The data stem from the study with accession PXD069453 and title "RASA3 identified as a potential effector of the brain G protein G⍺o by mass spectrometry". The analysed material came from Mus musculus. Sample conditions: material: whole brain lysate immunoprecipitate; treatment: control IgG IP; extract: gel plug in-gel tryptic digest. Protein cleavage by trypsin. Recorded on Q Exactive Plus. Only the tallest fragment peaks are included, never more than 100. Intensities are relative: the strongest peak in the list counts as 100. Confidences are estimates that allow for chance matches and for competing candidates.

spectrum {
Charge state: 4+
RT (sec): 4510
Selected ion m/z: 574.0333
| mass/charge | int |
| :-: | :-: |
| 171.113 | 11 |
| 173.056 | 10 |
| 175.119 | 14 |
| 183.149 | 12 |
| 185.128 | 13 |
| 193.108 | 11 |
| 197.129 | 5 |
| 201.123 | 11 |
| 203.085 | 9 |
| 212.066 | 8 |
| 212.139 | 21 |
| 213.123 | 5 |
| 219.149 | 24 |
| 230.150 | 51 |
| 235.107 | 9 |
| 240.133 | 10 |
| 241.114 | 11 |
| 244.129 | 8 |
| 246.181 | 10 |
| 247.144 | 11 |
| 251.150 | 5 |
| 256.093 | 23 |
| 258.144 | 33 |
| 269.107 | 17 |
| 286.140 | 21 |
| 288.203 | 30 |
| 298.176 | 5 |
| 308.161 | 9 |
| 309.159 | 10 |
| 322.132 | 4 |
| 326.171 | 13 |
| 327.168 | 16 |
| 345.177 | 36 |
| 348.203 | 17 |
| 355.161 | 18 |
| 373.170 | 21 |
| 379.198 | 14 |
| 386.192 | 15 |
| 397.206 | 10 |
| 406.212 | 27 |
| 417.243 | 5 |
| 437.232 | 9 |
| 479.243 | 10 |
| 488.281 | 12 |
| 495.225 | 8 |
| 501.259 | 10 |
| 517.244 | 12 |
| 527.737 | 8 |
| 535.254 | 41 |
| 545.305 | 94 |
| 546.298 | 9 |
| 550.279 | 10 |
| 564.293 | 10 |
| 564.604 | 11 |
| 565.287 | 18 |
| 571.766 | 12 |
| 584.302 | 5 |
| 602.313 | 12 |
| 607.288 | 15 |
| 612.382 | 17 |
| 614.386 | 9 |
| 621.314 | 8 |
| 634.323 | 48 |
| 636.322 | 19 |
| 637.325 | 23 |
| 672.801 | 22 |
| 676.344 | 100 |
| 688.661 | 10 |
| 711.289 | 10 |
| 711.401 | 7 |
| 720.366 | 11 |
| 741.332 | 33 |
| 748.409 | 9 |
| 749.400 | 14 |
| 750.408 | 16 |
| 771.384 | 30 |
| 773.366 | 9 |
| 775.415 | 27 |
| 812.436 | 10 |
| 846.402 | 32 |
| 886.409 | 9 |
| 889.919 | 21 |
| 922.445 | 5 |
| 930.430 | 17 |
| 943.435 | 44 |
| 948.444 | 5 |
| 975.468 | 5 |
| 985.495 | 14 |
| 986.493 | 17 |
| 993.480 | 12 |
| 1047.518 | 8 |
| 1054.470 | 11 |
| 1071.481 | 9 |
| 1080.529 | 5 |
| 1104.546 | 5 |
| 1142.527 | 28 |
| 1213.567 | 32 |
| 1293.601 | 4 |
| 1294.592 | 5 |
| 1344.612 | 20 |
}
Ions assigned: 246.181 y2 | 406.212 y3 | 535.254 y4 | 634.323 y5 | 771.384 y6 | 386.192 y6^2 | 886.409 y7 | 943.435 y8 | 1071.481 y9 | 1142.527 y10 | 571.766 y10^2 | 1213.567 y11 | 607.288 y11^2 | 1344.612 y12 | 672.801 y12^2 | 741.332 y13^2 | 846.402 y15^2 | 564.604 y15^3 | 889.919 y16^2 | 688.661 y19^3 | 230.150 b2 | 345.177 b3 | 258.144 b5^2 | 602.313 b6 | 517.244 y4-H2O | 1054.470 y9-NH3 | 527.737 y9-NH3^2 | 212.139 b2-H2O | 213.123 b2-NH3 | 327.168 b3-H2O | 584.302 b6-H2O | 171.113 internal GL | 173.056 internal N(+0.98)G | 201.123 internal LS | 203.085 internal MA | 244.129 internal KN(+0.98) | 251.150 internal LH | 269.107 internal HM | 286.140 internal N(+0.98)GL | 298.176 internal LSP | 348.203 internal PLH | 373.170 internal N(+0.98)GLS | 479.243 internal PLHM | 550.279 internal PLHMA | 621.314 internal PLHMAA
Peptide candidates:
  TKN(+0.98)GLSPLHMAAQGDHVEC(+57.02)VK, 95%
Explained intensity: 51% | Bond coverage: 16 of 20 | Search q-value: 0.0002 | Source protein: Ankyrin-2 (Ank2, Q8C8R3) | Neutral mass: 2292.104 Da